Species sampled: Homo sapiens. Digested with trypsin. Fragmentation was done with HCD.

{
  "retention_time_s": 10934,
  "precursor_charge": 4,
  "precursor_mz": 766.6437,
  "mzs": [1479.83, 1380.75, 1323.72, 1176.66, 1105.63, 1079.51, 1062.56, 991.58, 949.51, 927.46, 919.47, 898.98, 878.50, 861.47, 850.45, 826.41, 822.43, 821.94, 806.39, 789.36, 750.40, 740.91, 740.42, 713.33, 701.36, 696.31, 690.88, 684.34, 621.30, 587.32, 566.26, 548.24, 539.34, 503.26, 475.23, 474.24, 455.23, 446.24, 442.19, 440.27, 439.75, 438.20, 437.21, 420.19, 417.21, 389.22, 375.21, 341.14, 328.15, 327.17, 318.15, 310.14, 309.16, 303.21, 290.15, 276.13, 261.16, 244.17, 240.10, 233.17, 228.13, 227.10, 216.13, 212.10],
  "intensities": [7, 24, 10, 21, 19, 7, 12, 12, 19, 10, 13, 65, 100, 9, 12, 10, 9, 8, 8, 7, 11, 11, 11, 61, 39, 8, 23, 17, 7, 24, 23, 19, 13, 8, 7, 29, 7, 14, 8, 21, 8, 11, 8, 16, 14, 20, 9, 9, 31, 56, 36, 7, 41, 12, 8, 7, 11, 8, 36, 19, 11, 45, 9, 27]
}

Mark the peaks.
303.21 (y2); 440.27 (y3); 539.34 (y4); 878.50 (y7); 439.75 (y7^2+); 991.58 (y8); 1105.63 (y9); 1176.66 (y10); 1323.72 (y11); 1380.75 (y12); 690.88 (y12^2+); 1479.83 (y13); 740.42 (y13^2+); 821.94 (y14^2+); 850.45 (y15^2+); 898.98 (y16^2+); 949.51 (y17^2+); 1062.56 (y19^2+); 240.10 (b2); 438.20 (b4); 566.26 (b5); 713.33 (b6); 826.41 (b7); 861.47 (y7-NH3); 420.19 (b4-H2O); 548.24 (b5-H2O); 696.31 (b6-NH3); 212.10 (a2); 309.16 (a3); 227.10 (internal PE); 228.13 (internal IN); 233.17 (internal FI-CO); 261.16 (internal FI); 276.13 (internal QF); 310.14 (internal PET-H2O); 318.15 (internal PGY); 327.17 (internal QPT); 328.15 (internal PET); 341.14 (internal NPE); 389.22 (internal QFI); 417.21 (internal PGYV); 442.19 (internal NPET); 446.24 (internal FANL); 455.23 (internal QPTQ); 474.24 (internal PTQF); 503.26 (internal QFIN); 587.32 (internal PTQFI); 621.30 (internal PGYVGF); 701.36 (internal PTQFIN); 740.91 (y13^2+ isotope)

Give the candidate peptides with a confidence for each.
(-17.03)-QQPTQFINPETPGYVGFANLPNQVHRK, secure

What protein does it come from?
Septin-2 (SEPTIN2, Q15019), residues 4 to 30.

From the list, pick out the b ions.
b2, b4, b5, b6 and b7.

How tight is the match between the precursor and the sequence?
We calculate m/z 766.6413, so the error is +3.1 ppm.